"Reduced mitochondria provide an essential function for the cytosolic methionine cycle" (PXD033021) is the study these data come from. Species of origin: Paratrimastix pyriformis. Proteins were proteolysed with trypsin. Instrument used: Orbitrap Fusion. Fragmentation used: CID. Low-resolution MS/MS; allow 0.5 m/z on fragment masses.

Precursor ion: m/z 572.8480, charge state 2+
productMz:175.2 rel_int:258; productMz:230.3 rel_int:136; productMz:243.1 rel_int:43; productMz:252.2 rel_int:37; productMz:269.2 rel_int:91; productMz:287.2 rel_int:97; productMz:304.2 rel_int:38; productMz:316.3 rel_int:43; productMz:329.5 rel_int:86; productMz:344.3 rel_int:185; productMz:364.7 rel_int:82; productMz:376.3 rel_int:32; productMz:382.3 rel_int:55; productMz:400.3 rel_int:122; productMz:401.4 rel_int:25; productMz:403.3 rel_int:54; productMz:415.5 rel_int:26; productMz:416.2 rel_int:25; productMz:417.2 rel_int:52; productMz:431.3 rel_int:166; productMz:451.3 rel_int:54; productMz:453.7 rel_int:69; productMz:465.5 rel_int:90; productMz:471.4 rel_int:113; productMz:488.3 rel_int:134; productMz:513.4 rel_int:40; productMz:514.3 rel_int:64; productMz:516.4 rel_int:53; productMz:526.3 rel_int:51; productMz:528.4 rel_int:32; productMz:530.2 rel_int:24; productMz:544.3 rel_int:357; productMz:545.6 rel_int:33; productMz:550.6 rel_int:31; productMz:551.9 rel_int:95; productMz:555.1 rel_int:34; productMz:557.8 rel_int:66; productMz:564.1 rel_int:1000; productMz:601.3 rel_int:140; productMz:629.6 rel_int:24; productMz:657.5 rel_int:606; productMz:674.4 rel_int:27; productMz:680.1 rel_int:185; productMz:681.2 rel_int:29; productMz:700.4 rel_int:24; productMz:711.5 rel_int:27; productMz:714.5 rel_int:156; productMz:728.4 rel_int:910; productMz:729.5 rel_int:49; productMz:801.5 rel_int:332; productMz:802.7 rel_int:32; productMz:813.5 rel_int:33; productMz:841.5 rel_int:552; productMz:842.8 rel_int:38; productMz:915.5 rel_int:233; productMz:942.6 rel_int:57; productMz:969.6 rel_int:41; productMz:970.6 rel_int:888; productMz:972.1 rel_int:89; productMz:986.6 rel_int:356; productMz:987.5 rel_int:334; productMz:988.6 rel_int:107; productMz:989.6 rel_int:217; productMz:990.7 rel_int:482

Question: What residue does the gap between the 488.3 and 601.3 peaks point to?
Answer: That is a gap of 113.0, so it matches leucine or isoleucine (L/I) (residue mass 113.1).

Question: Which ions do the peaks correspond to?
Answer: 175.2 [y1], 287.2 [y2-NH3], 304.2 [y2], 316.3 [a1], 344.3 [b1], 400.3 [y3-NH3], 403.3 [a2], 417.2 [y3], 431.3 [b2], 488.3 [y4], 516.4 [a3], 526.3 [b3-H2O], 544.3 [b3], 564.1 [precursor-H2O++], 601.3 [y5], 657.5 [b4], 711.5 [b5-NH3], 714.5 [y6], 728.4 [b5], 729.5 [b5 iso1], 801.5 [y7], 841.5 [b6], 942.6 [a7], 970.6 [b7]

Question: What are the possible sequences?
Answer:
- [TMT6plex]-NSLLALER (almost certain)

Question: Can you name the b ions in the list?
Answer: b1, b2, b3, b4, b5, b6 and b7.

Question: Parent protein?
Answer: Cation-chloride cotransporter (PAPYR_3333, A0ABQ8US18), residues 477 to 484.

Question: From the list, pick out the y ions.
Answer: y1, y2, y3, y4, y5, y6 and y7.

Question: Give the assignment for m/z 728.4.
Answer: The peak at m/z 728.4 belongs to b5, i.e. the first 5 residues (NSLLA), charge 1+.